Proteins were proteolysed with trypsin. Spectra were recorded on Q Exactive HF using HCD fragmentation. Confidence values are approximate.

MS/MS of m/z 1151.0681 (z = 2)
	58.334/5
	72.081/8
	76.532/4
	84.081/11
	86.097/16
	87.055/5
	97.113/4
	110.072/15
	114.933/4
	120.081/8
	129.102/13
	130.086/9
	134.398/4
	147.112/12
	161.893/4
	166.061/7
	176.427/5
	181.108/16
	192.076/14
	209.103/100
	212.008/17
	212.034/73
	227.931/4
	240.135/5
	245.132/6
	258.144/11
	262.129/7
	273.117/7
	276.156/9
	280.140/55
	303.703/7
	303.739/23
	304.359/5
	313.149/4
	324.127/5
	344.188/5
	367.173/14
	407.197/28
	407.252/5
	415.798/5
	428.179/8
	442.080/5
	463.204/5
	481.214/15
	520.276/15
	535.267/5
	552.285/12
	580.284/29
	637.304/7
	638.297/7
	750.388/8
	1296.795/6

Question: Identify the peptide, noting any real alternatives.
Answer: AHASNVGIASNVDQAAAGFLMEK (0.99)

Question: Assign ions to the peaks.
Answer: 72.081 (immonium V) | 84.081 (immonium K-NH3) | 86.097 (immonium L/I) | 87.055 (immonium N) | 110.072 (immonium H) | 120.081 (immonium F) | 129.102 (y1-H2O) | 130.086 (y1-NH3) | 147.112 (y1) | 181.108 (a2) | 209.103 (b2) | 245.132 (int LM) | 258.144 (y2-H2O) | 262.129 (b3-H2O) | 273.117 (int ASN) | 276.156 (y2) | 280.140 (b3) | 367.173 (b4) | 407.197 (y3) | 463.204 (b5-H2O) | 481.214 (b5) | 520.276 (y4) | 552.285 (b12-H2O^2) | 580.284 (b6) | 637.304 (b7) | 750.388 (b8)

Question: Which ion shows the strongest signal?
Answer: The peak at m/z 209.103 belongs to b2, i.e. the first 2 residues (AH), charge 1+.

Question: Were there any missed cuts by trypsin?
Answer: No missed sites.

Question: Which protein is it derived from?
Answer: Phosphoglycerate kinase (pgk, A0A3F3H4C0), residues 162 to 184.